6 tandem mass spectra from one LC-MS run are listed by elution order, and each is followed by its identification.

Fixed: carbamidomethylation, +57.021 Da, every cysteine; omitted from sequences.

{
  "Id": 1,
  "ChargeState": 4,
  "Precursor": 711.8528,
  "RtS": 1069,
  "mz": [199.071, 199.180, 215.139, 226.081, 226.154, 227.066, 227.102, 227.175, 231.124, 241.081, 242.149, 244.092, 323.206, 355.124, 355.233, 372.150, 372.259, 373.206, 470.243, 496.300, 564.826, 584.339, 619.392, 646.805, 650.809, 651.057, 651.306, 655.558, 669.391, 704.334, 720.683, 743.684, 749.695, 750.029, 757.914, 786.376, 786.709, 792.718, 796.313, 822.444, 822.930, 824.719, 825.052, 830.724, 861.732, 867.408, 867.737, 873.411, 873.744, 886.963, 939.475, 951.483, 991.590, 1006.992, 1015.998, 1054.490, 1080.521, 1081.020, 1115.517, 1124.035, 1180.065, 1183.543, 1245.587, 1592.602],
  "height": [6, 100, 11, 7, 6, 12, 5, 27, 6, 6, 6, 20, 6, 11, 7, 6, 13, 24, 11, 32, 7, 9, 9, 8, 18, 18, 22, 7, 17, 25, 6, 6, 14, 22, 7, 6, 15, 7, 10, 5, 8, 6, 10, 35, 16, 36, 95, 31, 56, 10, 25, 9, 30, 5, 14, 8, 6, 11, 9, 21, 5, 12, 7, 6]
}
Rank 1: LIQDQSEEEEEEEKHPPKPAKPEK
Confidence in the match: 0.99
From protein: ATP-binding cassette sub-family F member 1 (ABCF1, Q8NE71)
Residues: 135-158
Assigned peaks:
373.206 y3
669.391 y6
991.590 y9
496.300 y9++
564.826 y10++
757.914 y13++
822.444 y14++
886.963 y15++
951.483 y16++
1015.998 y17++
1080.521 y18++
720.683 y18+++
1124.035 y19++
749.695 y19+++
1245.587 y21++
830.724 y21+++
873.411 y22+++
227.175 b2
355.233 b3
242.149 y4-H2O++
1006.992 y17-H2O++
1115.517 y19-NH3++
199.180 a2
226.154 int PK
227.102 int PE
244.092 int QD
323.206 int PPK
372.150 int QDQ
619.392 int PPKPAK
750.029 y19+++ M+1
873.744 y22+++ M+1
1081.020 y18++ M+1

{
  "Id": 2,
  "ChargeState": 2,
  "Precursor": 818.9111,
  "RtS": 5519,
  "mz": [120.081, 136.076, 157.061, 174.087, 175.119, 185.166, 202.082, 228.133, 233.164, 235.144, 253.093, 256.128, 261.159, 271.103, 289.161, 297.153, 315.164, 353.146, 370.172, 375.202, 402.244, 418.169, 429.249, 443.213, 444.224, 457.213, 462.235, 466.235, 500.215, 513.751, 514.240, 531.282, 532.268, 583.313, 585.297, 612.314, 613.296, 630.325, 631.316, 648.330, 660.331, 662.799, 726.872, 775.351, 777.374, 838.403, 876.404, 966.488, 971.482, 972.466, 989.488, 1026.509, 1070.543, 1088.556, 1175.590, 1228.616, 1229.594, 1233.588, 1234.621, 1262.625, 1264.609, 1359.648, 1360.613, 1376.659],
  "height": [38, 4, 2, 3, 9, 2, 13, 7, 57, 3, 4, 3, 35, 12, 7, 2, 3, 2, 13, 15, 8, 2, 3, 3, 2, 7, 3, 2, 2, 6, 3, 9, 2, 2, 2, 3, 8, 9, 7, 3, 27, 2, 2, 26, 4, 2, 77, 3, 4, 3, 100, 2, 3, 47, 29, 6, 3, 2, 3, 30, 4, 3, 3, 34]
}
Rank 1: FLNSSVLTDEELNR
Confidence in the match: 0.99
From protein: Zinc fingers and homeoboxes protein 1 (ZHX1, Q9UKY1)
Residues: 587-600
Assigned peaks:
175.119 y1
289.161 y2
402.244 y3
531.282 y4
660.331 y5
775.351 y6
876.404 y7
989.488 y8
1088.556 y9
1175.590 y10
1262.625 y11
1376.659 y12
261.159 b2
375.202 b3
462.235 b4
648.330 b6
971.482 y8-H2O
972.466 y8-NH3
1070.543 y9-H2O
1359.648 y12-NH3
444.224 b4-H2O
630.325 b6-H2O
233.164 a2
174.087 int NS-CO
202.082 int NS
228.133 int LN
297.153 int LNS-H2O
315.164 int LNS
120.081 imm. F

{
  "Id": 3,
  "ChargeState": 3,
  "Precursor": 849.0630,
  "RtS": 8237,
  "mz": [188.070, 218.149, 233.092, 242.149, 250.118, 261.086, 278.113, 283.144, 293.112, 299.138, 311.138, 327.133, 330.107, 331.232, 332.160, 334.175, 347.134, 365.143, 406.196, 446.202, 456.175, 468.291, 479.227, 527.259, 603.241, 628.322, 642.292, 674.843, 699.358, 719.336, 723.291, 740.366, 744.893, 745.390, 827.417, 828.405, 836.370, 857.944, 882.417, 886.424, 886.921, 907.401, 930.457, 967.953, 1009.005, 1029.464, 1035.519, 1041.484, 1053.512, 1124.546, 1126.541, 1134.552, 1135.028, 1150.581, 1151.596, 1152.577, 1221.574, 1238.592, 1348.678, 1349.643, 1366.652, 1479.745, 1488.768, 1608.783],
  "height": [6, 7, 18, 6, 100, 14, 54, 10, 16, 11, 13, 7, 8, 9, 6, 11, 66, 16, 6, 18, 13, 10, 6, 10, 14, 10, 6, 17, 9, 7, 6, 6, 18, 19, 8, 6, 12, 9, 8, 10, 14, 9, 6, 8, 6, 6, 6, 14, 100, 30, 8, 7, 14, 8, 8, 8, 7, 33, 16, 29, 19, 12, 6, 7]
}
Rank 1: NYSVFYYEIQNAPEQACHLAK
Confidence in the match: 0.99
From protein: 14-3-3 protein gamma (YWHAG, P61981)
Residues: 178-198
Assigned peaks:
218.149 y2
331.232 y3
468.291 y4
628.322 y5
699.358 y6
827.417 y7
1053.512 y9
527.259 y9++
1124.546 y10
1238.592 y11
1366.652 y12
1479.745 y13
740.366 y13++
1608.783 y14
886.424 y15++
967.953 y16++
1041.484 y17++
278.113 b2
365.143 b3
1221.574 y11-NH3
261.086 b2-NH3
347.134 b3-H2O
446.202 b4-H2O
250.118 a2
242.149 int IQ
283.144 int FY-CO
293.112 int YE
299.138 int YY-CO
311.138 int FY
327.133 int YY
334.175 int SVF
406.196 int YEI
456.175 int YYE
603.241 int FYYE
723.291 int PEQACH
886.921 y15++ M+1

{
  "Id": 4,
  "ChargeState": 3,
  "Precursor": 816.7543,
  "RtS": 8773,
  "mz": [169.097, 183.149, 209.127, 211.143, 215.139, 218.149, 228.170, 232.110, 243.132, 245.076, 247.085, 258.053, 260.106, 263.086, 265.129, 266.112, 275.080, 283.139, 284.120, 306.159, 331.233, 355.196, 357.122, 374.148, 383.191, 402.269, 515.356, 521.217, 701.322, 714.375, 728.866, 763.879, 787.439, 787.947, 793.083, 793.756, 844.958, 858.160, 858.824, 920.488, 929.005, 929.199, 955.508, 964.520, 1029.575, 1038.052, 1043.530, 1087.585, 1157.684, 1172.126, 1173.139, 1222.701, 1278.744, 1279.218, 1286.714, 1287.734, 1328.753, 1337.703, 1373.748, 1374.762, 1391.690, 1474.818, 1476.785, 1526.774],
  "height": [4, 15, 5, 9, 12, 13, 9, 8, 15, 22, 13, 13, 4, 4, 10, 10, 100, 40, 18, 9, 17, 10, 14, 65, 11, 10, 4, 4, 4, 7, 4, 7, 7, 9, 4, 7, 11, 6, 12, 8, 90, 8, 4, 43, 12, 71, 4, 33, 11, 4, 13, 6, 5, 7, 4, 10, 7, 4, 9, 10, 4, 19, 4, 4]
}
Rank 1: NCVFAPADVTSEKDVQTALALAK
Confidence in the match: 0.99
From protein: 3-hydroxyacyl-CoA dehydrogenase type-2 (HSD17B10, Q99714)
Residues: 57-79
Assigned peaks:
218.149 y2
331.233 y3
402.269 y4
515.356 y5
1029.575 y10
1157.684 y11
1286.714 y12
1373.748 y13
1474.818 y14
787.439 y15++
844.958 y16++
929.005 y18++
964.520 y19++
1038.052 y20++
1087.585 y21++
275.080 b2
374.148 b3
521.217 b4
920.488 y18-NH3++
955.508 y19-H2O++
258.053 b2-NH3
357.122 b3-NH3
701.322 b13-H2O++
247.085 a2
169.097 int AP
232.110 int CV-CO
260.106 int CV
284.120 int PAD
383.191 int PADV
787.947 y15++ M+1
1374.762 y13 M+1

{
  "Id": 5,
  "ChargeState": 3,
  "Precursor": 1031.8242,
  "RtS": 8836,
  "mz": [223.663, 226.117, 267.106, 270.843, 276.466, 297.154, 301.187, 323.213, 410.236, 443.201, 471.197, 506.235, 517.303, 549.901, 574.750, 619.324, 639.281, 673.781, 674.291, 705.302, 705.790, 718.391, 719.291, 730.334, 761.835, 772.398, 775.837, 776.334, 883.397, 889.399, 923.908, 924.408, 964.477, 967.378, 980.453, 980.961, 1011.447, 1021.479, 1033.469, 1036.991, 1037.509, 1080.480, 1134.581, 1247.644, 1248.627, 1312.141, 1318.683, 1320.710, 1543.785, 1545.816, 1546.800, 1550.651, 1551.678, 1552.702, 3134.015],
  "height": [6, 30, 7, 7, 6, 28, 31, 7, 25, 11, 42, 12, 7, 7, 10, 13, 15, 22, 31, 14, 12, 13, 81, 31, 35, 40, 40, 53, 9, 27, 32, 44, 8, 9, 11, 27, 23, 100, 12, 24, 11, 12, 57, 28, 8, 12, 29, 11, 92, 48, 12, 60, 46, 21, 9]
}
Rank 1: GFEHPSEVQHECIPQAILGMDVLCQAK
Confidence in the match: 0.99
Assigned peaks:
506.235 y4
619.324 y5
718.391 y6
1021.479 y9
1134.581 y10
1247.644 y11
1318.683 y12
1543.785 y14
772.398 y14++
1312.141 y23++
471.197 b4
883.397 b8
1011.447 b9
574.750 b10++
639.281 b11++
719.291 b12++
1550.651 b13
775.837 b13++
923.908 b16++
980.453 b17++
1036.991 b18++
443.201 a4
226.117 int PQ
267.106 int EH
297.154 int PQA
410.236 int IPQA
776.334 b13++ M+1
924.408 b16++ M+1

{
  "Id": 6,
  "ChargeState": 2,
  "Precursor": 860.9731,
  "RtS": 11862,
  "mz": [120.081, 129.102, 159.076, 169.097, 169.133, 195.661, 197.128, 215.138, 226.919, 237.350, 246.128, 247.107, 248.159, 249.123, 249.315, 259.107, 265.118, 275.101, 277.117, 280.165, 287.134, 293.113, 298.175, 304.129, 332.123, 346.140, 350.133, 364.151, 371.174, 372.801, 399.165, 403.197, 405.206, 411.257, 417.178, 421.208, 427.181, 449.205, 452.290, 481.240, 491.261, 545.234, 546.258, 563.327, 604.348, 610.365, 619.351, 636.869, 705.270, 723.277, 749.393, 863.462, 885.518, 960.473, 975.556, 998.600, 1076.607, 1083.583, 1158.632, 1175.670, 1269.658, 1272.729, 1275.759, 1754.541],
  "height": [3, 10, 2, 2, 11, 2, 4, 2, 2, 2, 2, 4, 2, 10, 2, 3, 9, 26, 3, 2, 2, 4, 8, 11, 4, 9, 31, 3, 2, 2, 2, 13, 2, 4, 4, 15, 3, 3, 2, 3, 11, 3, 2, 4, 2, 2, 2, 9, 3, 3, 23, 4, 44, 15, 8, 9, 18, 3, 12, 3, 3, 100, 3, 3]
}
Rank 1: EYGVPVTLIGEAVFAR
Confidence in the match: 0.90
From protein: 6-phosphogluconate dehydrogenase, decarboxylating (PGD, P52209)
Residues: 273-288
Assigned peaks:
563.327 y5
749.393 y7
975.556 y9
1076.607 y10
1175.670 y11
1272.729 y12
636.869 y12++
293.113 b2
350.133 b3
449.205 b4
546.258 b5
1158.632 y11-NH3
275.101 b2-H2O
332.123 b3-H2O
265.118 a2
421.208 a4
169.133 int VP-CO
197.128 int VP
215.138 int TL
280.165 int PVT-H2O
298.175 int PVT
411.257 int PVTL
120.081 imm. F

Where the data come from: The biological source of the sample is Homo sapiens. Fragmentation technique: HCD.